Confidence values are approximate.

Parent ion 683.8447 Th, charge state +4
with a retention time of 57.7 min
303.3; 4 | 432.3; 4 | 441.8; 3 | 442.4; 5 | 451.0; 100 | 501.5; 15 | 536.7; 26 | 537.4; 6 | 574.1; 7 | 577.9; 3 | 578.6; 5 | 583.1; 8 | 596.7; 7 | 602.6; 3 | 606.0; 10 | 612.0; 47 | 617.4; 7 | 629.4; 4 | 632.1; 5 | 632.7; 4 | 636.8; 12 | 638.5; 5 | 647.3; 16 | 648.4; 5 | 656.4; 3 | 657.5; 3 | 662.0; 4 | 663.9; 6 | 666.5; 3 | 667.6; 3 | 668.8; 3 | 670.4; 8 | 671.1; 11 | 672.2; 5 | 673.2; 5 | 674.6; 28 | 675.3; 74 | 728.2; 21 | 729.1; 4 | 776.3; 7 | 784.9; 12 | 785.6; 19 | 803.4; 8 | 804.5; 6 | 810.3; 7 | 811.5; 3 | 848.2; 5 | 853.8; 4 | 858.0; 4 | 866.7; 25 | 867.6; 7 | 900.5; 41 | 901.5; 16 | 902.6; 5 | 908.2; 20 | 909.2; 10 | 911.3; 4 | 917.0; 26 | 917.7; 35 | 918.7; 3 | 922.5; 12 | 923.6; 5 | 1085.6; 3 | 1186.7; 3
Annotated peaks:
303.3 → y2 +QR
432.3 → y3 +E
617.4 → y5 +GQ
674.6 → y6 +G
803.4 → y7 +E
900.5 → y8 +P
451.0 → y8^2
501.5 → y9^2 +T
647.3 → b6
784.9 → b15^2
866.7 → b16^2 +Y
917.0 → b17^2 +T
656.4 → y6-H2O
629.4 → b6-H2O
908.2 → b17-H2O^2
648.4 → b6+i
901.5 → y8+i
Top candidate: ATDM[Oxidation]VIPGNGKLELIYTPEGGQEQR
Assignment confidence: 0.99
Modifications: oxidation on M4 | Chemical formula: C117H190N32O41S | Calculated mass: 2731.3487 Da | Explained intensity: 43%

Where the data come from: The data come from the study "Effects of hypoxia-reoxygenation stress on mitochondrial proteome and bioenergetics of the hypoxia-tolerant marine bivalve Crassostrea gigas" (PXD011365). Taxonomy: Magallana gigas. Sample details: material: gill mitochondria. Protease for the digest: trypsin. The technique used to fragment the peptides was CID. Expect fragment mass errors of up to 0.5 m/z.